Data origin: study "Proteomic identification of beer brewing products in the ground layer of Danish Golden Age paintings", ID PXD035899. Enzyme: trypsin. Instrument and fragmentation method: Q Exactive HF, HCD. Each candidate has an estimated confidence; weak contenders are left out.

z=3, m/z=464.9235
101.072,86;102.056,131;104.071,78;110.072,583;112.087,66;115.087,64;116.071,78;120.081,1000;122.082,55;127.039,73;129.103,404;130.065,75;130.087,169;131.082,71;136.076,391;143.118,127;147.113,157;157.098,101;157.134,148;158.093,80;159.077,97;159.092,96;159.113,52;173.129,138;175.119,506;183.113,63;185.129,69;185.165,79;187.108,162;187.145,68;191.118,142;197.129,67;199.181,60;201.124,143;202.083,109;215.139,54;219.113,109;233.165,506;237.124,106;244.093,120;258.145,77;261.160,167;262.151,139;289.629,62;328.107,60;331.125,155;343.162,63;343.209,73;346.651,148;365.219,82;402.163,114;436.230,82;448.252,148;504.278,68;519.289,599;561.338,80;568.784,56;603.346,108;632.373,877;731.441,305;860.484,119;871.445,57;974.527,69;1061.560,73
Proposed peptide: IFASNEVIAK[Carboxymethyl]SR
Chance of being right: 0.75
Precursor neutral mass: 1391.749 Da
Assignments: 120.08 imm. F; 632.37 y5; 519.29 y4; 175.12 y1; 233.17 a2; 731.44 y6; 261.16 b2; 331.13 internal SNE; 448.25 y3; 157.13 internal IA-CO; 191.12 internal FA-CO; 262.15 y2; 102.06 imm. E; 244.09 internal NE; 860.48 y7; 402.16 internal ASNE; 202.08 internal SN; 219.11 internal FA; 159.08 internal AS; 158.09 y1-NH3; 258.15 internal AK[Carboxymethyl]; 1061.56 y9; 131.08 internal AS-CO; 185.13 internal IA; 974.53 y8; 112.09 imm. R-NH3; 343.16 internal NEV